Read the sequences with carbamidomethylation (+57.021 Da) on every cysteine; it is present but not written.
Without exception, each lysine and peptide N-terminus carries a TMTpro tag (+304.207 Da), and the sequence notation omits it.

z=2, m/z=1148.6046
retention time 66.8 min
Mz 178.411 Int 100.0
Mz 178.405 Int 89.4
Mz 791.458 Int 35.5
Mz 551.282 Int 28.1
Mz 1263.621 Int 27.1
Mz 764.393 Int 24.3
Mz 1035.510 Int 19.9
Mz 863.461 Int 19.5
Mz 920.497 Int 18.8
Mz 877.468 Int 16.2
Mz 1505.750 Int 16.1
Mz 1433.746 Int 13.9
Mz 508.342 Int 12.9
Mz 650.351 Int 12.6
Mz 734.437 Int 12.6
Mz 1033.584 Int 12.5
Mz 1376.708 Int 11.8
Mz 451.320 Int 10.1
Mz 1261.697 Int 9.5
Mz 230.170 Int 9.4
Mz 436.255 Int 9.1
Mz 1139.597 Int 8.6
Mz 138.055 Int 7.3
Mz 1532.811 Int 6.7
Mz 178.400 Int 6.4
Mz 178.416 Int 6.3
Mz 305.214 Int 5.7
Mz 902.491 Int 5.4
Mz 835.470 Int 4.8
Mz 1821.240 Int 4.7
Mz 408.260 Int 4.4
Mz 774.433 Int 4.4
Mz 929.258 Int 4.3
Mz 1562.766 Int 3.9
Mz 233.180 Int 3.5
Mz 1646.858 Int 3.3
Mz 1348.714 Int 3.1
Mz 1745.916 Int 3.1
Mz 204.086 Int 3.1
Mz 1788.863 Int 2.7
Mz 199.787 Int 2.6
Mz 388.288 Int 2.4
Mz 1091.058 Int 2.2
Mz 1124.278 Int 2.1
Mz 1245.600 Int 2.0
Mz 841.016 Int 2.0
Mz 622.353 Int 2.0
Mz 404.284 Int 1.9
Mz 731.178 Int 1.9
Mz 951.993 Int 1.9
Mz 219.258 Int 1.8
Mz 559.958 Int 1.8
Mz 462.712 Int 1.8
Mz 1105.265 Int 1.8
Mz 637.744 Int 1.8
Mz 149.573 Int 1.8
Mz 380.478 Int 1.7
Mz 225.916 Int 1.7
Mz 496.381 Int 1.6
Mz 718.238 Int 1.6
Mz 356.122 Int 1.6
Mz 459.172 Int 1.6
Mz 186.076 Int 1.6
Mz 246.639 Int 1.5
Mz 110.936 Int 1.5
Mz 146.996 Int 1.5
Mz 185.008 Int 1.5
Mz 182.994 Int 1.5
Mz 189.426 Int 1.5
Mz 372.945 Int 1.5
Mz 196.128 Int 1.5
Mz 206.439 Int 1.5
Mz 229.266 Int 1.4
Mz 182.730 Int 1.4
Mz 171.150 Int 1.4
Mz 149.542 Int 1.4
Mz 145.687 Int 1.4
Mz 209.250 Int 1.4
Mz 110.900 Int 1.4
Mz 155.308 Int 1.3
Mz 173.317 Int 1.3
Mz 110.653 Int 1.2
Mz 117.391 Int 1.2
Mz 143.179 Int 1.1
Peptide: MDVNVGDIDIEGPEGK
Chance of being right: 99%
Modifications: only the fixed ones
Formula: C86[13C]14H164N20[15N]4O34S
Error: +1.4 ppm
Intensity explained: 50%
Cleavages seen: 12 of 15
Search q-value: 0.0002
Stretches of unproven order: G6-D7, I8-D9, P13-E14
Ion assignments: 451.32 is y1; 508.34 is y2; 734.44 is y4; 791.46 is y5; 1033.58 is y7; 1261.70 is y9; 1433.75 is y11; 1532.81 is y12; 1646.86 is y13; 1745.92 is y14; 436.26 is b1; 551.28 is b2; 650.35 is b3; 764.39 is b4; 863.46 is b5; 1035.51 is b7; 1263.62 is b9; 1376.71 is b10; 1505.75 is b11; 1562.77 is b12; 1788.86 is b14; 774.43 is y5-NH3; 902.49 is y6-H2O; 1245.60 is b9-H2O; 408.26 is a1; 622.35 is a3; 835.47 is a5; 1348.71 is a10; 1139.60 is precursor-H2O++; 305.21 is whole tag

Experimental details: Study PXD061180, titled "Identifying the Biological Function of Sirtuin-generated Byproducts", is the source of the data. Sample source (organism): Homo sapiens. Recorded for this sample: strain: HCT116; material: cell lysate; extract: soluble fraction after 48-58 °C heat gradient; multiplexed treatments: water control, O-acetyl-ADP-ribose, ADP-ribose, nicotinamide, NAD, AMP (1 mM each). Proteins were digested with trypsin. Spectra were recorded on Orbitrap Fusion Lumos using HCD fragmentation.